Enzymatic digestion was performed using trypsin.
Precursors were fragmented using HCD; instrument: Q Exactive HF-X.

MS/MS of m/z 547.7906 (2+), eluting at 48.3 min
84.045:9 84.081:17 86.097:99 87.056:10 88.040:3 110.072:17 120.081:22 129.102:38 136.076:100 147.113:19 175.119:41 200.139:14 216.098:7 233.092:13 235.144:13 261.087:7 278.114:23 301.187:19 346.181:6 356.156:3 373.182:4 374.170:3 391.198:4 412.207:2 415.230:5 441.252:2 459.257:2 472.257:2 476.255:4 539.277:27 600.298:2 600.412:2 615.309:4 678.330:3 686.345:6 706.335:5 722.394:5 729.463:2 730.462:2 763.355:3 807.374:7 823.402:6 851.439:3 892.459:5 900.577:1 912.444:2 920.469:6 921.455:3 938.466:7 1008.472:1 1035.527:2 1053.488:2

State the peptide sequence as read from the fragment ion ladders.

Since the precursor at m/z 547.7906 has charge 2+, its neutral mass is 1093.567 Da.

The y-ion series, read from the C-terminus, with a start of 19.018 (water plus a proton):
y1 175.119: +156.101 = R
y 722.394: +547.275 = a stretch of undetermined residues
y 851.439: +129.045 = E
y 938.466: +87.027 = S
Beyond the last y ion, up to the whole peptide (MH+): 156.11 = R

b series | from N-terminus | start H+ (1.007):
b 373.182: +372.175 = tentatively W + W
b 706.335: +333.153 = a mass that would fit F + W
b 807.374: +101.039 = T
b 920.469: +113.095 = L/I
Whole peptide (MH+, less water) minus the last b ion: 156.09 = R

From these steps alone: RSE(333.153 Da)TLR. Any L could be I.

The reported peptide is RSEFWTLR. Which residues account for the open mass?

FW accounts for the 333.153 gap (calc. 333.148).
Calculated mass 1093.567 Da; observed 1093.567 Da.

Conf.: 99%
Assigned peaks:
175.119  y1+
722.394  y5+
851.439  y6+
938.466  y7+
373.182  b3+
706.335  b5+
807.374  b6+
920.469  b7+
921.455  y7-NH3+
356.156  b3-NH3+
678.330  a5+
892.459  a7+
539.277  precursor-NH3++
84.045  immonium E-H2O
86.097  immonium L/I
120.081  immonium F